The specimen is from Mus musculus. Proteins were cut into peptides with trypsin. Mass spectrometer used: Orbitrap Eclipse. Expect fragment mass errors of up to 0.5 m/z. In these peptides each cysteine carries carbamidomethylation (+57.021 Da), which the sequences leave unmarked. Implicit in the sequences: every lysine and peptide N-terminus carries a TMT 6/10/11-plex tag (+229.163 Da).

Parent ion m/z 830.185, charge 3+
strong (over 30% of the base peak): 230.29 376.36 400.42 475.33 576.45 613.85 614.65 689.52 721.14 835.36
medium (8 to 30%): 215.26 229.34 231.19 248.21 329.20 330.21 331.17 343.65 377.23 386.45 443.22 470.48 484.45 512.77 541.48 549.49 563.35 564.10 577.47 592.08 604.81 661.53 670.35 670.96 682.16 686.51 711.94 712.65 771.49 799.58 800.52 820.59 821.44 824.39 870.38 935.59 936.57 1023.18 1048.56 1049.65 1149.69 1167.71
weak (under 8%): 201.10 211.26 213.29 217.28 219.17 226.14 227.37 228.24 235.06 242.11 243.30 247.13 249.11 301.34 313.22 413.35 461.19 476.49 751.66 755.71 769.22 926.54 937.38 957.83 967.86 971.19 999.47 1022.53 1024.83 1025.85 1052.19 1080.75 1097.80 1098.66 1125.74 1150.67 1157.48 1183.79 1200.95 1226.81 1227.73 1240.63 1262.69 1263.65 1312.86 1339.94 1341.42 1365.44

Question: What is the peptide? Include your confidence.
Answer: VKIPAGTTLTLDMLTVK, probability 0.99

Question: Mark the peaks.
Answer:
301.34 a1
329.20 b1
376.36 y1
377.23 y1 13C
400.42 b3^2
475.33 y2
476.49 y2 13C
484.45 b5^2
563.35 b7^2
576.45 y3
577.47 y3 13C
613.85 b8^2
661.53 b9-18^2
670.35 b9^2
686.51 b2
689.52 y4
721.14 b10^2 or y16^3
799.58 b3
800.52 b3 13C
820.59 y5
821.44 y5 13C
824.39 p-18^3
835.36 b12^2
935.59 y6
936.57 y6 13C
1024.83 b6
1080.75 y16^2
1097.80 a7
1125.74 b7
1149.69 y8
1150.67 y8 13C
1226.81 b8
1339.94 b9

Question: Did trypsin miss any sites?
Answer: Missed cleavages: 1; C-terminal to K2.

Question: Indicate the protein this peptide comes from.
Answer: N-acetylneuraminate-9-phosphate synthase (Nans, Q99J77), residues 299 to 315.